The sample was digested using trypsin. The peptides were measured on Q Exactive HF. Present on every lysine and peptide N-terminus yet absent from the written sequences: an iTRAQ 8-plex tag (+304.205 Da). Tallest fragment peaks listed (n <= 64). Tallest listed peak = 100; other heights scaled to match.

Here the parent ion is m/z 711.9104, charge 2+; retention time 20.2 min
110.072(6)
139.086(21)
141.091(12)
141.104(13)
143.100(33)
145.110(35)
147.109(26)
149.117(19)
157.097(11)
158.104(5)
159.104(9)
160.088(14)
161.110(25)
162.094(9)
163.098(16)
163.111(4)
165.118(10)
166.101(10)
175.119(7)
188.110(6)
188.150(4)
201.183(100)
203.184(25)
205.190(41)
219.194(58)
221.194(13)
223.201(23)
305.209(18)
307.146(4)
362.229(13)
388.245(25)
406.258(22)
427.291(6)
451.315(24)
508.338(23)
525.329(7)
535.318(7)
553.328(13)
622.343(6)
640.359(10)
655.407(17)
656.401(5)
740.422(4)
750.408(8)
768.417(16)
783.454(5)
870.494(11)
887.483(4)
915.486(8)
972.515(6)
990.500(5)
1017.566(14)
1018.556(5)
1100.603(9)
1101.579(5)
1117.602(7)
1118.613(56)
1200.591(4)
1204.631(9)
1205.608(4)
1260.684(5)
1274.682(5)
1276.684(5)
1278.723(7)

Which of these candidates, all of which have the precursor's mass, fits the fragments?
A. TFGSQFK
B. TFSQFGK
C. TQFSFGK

Answer: B (TFSQFGK). b and y ions with a match: 6 for A, 11 for B and 8 for C.

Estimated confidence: 0.99
Peak identities:
intact tag: 305.209
b1: 406.258
y1: 451.315
y2: 508.338
a2: 525.329
b2-18: 535.318
b2: 553.328
b3-18: 622.343
b3: 640.359
y3: 655.407
a4: 740.422
b4-18: 750.408
b4: 768.417
y5: 870.494
b5: 915.486
b6: 972.515
y6: 1017.566